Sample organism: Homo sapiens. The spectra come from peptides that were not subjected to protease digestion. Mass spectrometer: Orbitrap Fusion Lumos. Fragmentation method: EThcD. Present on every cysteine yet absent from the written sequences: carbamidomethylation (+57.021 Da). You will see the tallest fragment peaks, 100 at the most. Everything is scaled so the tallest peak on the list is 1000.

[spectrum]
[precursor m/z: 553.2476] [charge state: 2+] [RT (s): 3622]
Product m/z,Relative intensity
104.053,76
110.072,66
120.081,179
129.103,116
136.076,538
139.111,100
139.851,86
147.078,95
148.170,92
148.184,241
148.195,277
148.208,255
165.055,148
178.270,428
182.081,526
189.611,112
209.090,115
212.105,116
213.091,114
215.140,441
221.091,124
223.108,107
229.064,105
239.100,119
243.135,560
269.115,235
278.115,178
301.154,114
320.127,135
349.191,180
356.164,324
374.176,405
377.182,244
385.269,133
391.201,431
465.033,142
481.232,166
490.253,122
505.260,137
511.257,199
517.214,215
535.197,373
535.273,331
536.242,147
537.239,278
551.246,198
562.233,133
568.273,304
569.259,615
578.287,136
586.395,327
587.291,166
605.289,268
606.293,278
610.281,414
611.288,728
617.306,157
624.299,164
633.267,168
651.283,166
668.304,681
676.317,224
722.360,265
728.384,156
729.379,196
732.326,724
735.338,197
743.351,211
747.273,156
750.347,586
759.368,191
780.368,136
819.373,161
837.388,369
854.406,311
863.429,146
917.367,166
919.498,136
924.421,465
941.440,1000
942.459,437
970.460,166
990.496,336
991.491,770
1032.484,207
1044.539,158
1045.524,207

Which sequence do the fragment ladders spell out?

The precursor, m/z 553.2476 with charge state 2+, has neutral mass 1104.481 Da.

y series, C-terminal residue first, counted from water plus a proton (19.018):
y1 182.081: +163.063 = Y
y2 269.115: +87.034 = S
y? 569.259: +300.144 = a gap (residues unknown)
y? 732.326: +163.067 = Y
What is left from the last y ion to MH+: 373.16 = a gap (residues unknown)

b-ion ladder, read starting at the N-terminus, from a single proton (1.007):
b2 243.135: +242.128 = a mass that would fit E + L/I, or K + N
b3 374.176: +131.041 = M
b4 537.239: +163.063 = Y
b? 651.283: +114.044 = tentatively N, or G + G
b? 750.347: +99.064 = V
b? 837.388: +87.041 = S
b? 924.421: +87.033 = S
The whole peptide (MH+ - H2O) lies 163.06 above the last b ion, matching Y

Putting the steps together: {242.128}MY{114.044}VSSY. This is not a full sequence.

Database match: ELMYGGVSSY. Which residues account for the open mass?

Gap 242.128 -> EL (242.127)
Gap 114.044 -> GG (114.043)
Peptide mass: 1104.480 Da (calculated).

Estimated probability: 0.99
Labelled peaks:
imm. M 104.053
imm. Y 136.076
c1 147.078
y1 182.081
a2 215.140
int YG 221.091
b2 243.135
y2 269.115
int YGG 278.115
int GGVS 301.154
b3-H2O 356.164
b3 374.176
int YGGV 377.182
c3 391.201
b4 537.239
y6-H2O 551.246
y6 569.259
c5-H 610.281
c5 611.288
b6-H2O 633.267
b6 651.283
c6 668.304
a7 722.360
y7 732.326
b7 750.347
b8-H2O 819.373
b8 837.388
c8 854.406
b9 924.421
c9 941.440